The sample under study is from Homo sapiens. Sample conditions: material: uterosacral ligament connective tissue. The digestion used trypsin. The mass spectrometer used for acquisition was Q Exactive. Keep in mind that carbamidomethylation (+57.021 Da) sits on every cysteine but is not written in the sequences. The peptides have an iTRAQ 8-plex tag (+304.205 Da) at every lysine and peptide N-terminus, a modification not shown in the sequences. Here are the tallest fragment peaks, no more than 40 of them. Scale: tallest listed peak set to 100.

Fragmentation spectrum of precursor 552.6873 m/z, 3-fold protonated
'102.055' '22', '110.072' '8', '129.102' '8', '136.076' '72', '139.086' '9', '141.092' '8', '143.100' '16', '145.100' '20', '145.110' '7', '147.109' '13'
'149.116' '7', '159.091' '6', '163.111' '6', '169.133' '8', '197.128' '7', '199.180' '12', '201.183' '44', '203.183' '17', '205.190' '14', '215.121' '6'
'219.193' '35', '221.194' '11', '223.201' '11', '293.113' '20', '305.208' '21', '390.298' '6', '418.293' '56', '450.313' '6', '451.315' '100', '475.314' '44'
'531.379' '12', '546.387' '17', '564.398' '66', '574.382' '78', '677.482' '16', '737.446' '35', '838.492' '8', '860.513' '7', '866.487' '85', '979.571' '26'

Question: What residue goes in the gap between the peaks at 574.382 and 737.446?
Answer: The two peaks differ by 163.064; this matches tyrosine (Y), residue mass 163.063.

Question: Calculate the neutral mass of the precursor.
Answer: With 1.00728 as the proton mass, (m/z − 1.00728) × 3 = 1655.040 Da.

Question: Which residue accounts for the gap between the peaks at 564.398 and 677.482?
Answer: gap=113.084; residue=leucine or isoleucine (L/I); residue mass=113.084

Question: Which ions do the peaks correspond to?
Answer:
451.315 y1
866.487 b5
574.382 b3
136.076 imm(Y)
564.398 y2
418.293 b1
475.314 b2
737.446 b4
979.571 b6
102.055 imm(E)
305.208 whole tag
293.113 int YE
546.387 a3
677.482 y3
838.492 a5
390.298 a1

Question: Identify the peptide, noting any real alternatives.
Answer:
1. LGVYELLLK (99%)